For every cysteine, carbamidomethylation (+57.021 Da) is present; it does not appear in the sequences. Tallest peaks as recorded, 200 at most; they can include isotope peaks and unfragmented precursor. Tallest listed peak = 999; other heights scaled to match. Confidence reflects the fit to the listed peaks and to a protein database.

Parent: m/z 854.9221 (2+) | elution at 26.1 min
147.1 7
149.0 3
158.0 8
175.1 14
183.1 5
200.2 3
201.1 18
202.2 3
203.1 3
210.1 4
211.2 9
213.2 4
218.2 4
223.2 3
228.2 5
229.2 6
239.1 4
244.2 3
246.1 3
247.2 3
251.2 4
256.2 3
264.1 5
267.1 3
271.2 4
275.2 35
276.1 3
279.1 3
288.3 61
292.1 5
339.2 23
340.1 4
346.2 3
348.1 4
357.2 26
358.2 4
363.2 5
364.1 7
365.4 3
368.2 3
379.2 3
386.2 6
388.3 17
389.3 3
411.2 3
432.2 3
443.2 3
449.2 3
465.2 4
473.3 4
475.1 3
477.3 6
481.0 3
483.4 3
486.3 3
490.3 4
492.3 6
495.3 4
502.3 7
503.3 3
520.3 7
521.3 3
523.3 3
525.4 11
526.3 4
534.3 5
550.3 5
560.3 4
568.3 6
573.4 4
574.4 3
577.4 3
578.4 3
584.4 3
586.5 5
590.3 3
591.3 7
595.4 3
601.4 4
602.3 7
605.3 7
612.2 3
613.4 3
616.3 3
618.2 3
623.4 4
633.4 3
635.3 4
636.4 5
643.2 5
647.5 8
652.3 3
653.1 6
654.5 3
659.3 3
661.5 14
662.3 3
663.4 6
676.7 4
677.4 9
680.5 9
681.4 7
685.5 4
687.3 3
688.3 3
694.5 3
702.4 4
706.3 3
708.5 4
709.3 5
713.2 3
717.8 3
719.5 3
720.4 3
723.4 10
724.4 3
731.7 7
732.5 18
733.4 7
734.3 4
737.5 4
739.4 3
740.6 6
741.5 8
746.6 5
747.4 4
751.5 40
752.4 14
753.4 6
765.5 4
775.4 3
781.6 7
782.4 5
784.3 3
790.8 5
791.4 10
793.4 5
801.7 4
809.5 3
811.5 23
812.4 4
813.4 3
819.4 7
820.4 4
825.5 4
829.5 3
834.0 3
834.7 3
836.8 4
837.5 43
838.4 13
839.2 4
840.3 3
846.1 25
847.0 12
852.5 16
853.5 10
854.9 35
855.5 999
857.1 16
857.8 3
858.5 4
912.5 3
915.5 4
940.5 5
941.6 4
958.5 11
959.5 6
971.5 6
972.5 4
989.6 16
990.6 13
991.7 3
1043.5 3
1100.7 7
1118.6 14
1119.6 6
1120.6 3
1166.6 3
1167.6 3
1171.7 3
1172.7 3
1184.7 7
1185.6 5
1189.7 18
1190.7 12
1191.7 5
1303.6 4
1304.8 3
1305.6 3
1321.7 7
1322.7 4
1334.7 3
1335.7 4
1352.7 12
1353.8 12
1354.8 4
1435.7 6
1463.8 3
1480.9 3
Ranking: {"EVQYAEHTPEHIGAK": "99%"}
Mods: none | Theoretical neutral mass: 1707.8216 Da | Share of listed intensity explained: 21% | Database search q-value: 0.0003 | Species: Trypanosoma brucei | Precursor neutral mass: 1707.830 Da
Identified fragments: 147.1 -> y(1) | 200.2 -> y(2)-18 | 211.2 -> b(2)-18 | 218.2 -> y(2) | 229.2 -> b(2) | 275.2 -> y(3) | 339.2 -> b(3)-18 | 357.2 -> b(3) | 358.2 -> b(3) iso1 | 388.3 -> y(4) | 389.3 -> y(4) iso1 | 492.3 -> a(4) | 502.3 -> b(4)-18 | 520.3 -> b(4) | 521.3 -> b(4) iso1 | 525.4 -> y(5) | 526.3 -> y(5) iso1 | 573.4 -> b(5)-18 | 591.3 -> b(5) | 636.4 -> y(6)-18 | 654.5 -> y(6) | 702.4 -> b(6)-18 | 720.4 -> b(6) | 751.5 -> y(7) | 752.4 -> y(7) iso1 | 846.1 -> parent-18^2 | 852.5 -> y(8) | 853.5 -> y(8) iso1 | 940.5 -> b(8)-18 | 941.6 -> b(8)-18 iso1 | 958.5 -> b(8) | 959.5 -> b(8) iso1 | 971.5 -> y(9)-18 | 972.5 -> y(9)-18 iso1 | 989.6 -> y(9) | 990.6 -> y(9) iso1 | 1118.6 -> y(10) | 1119.6 -> y(10) iso1 | 1166.6 -> b(10)-18 | 1167.6 -> b(10)-17 | 1184.7 -> b(10) | 1185.6 -> b(10) iso1 | 1189.7 -> y(11) | 1190.7 -> y(11) iso1 | 1303.6 -> b(11)-18 | 1304.8 -> b(11)-18 iso1 | 1321.7 -> b(11) | 1322.7 -> b(11) iso1 | 1334.7 -> y(12)-18 | 1352.7 -> y(12) | 1353.8 -> y(12) iso1

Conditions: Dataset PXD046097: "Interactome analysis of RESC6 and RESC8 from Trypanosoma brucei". Derived from Trypanosoma brucei. The study asks how the organizer protein RESC14 shapes protein interactions within the RNA editing substrate binding complex in Trypanosoma brucei mitochondria. RESC6 and RESC8 were TurboID-tagged in a RESC14 RNAi background, biotinylated mitochondrial proteins were pulled down with streptavidin, and the parental 29-13 cells served as the negative control. Sample details: strain: procyclic form 29-13; material: mitochondrial extract; extract: streptavidin pulldown of biotinylated proteins; genotype: RESC6-TurboID, RESC14 RNAi. Digestion of the proteins employed trypsin. These are HCD spectra acquired on Orbitrap Fusion Lumos. Fragments were measured at unit resolution, so match them within 0.5 m/z.